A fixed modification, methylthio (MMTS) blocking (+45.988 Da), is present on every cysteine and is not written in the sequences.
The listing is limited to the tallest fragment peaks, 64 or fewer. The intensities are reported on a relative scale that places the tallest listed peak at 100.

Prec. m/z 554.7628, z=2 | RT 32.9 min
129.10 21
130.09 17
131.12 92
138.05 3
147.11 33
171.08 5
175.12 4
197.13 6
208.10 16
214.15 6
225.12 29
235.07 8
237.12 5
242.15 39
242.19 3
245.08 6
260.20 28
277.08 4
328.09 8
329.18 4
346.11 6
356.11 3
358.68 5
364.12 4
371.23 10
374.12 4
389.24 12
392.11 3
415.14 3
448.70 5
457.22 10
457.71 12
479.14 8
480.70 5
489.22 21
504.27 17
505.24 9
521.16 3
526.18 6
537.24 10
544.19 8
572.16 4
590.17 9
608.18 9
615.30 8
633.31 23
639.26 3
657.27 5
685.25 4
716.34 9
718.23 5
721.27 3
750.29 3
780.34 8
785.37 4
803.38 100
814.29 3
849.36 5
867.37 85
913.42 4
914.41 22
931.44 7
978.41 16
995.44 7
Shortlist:
- LQSM(ox)EDELK (0.99)
PTMs: oxidation on M4
Elemental formula: C45H77N11O19S
Theoretical neutral mass: 1107.5118 Da
Intensity explained: 66%
Bonds covered: 8 of 8
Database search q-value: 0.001
Observed mass: 1107.511 Da
Stretches of unproven order: none
Assigned peaks:
129.10 y(1)-H2O+
130.09 y(1)-NH3+
147.11 y(1)+
214.15 a(2)+
225.12 b(2)-NH3+
235.07 int. SM(ox)
242.15 b(2)+
242.19 y(2)-H2O+
245.08 int. ED
260.20 y(2)+
277.08 int. M(ox)E
329.18 b(3)+
346.11 int. SM(ox)E-H2O
356.11 int. EDE-H2O
364.12 int. SM(ox)E
371.23 y(3)-H2O+
374.12 int. EDE
389.24 y(3)+
392.11 int. M(ox)ED
479.14 int. SM(ox)ED
489.22 y(8)-H2O++
504.27 y(4)+
521.16 int. M(ox)EDE
615.30 y(5)-H2O+
633.31 y(5)+
716.34 y(6)-CH4SO+
780.34 y(6)+
803.38 y(7)-CH4SO+
849.36 y(7)-H2O+
867.37 y(7)+
931.44 y(8)-CH4SO+
978.41 y(8)-NH3+
995.44 y(8)+

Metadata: The sample was taken from Marchantia polymorpha. The protein sample was treated with trypsin for digestion. Spectra were recorded on Orbitrap Exploris 480 using HCD fragmentation.